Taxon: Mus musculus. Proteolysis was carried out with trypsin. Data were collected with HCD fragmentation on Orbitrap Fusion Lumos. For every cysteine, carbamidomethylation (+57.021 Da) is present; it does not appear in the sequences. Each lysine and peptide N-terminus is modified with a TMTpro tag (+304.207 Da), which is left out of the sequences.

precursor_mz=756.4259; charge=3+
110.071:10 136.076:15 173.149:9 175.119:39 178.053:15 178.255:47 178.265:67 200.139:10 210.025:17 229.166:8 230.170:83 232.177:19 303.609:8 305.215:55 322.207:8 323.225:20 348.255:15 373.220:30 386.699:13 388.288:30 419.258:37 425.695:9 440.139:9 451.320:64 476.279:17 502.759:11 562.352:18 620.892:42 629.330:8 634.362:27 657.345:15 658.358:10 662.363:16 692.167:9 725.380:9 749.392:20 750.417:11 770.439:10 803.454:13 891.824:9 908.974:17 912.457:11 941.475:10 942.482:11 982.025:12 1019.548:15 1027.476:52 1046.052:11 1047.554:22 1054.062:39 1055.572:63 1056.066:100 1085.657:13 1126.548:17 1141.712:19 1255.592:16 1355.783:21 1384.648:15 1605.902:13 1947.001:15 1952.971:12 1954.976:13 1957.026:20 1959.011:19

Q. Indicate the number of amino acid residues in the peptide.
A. It has 11 residues.

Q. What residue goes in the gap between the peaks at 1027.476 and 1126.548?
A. gap=99.072; residue=valine (V); residue mass=99.068

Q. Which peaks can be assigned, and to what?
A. {"136.076": "imm. Y", "305.215": "whole tag", "419.258": "b1", "451.320": "y1", "476.279": "b2", "562.352": "y4-H2O 2+", "620.892": "y5 2+", "634.362": "a3", "662.363": "b3", "749.392": "b4", "750.417": "parent-H2O 3+", "803.454": "y8 2+", "908.974": "b10 2+", "912.457": "b5", "1027.476": "b6", "1126.548": "b7", "1141.712": "y4", "1255.592": "b8", "1384.648": "b9", "1605.902": "y8"}

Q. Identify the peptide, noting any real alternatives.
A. NGWSYDVEEKK
Estimated probability: 99%
Alternative assignments: none found

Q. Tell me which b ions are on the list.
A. b1, b2, b3, b4, b5, b6, b7, b8, b9 and b10.

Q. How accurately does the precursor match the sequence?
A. The error is +6.3 ppm, given a calculated m/z of 756.4211.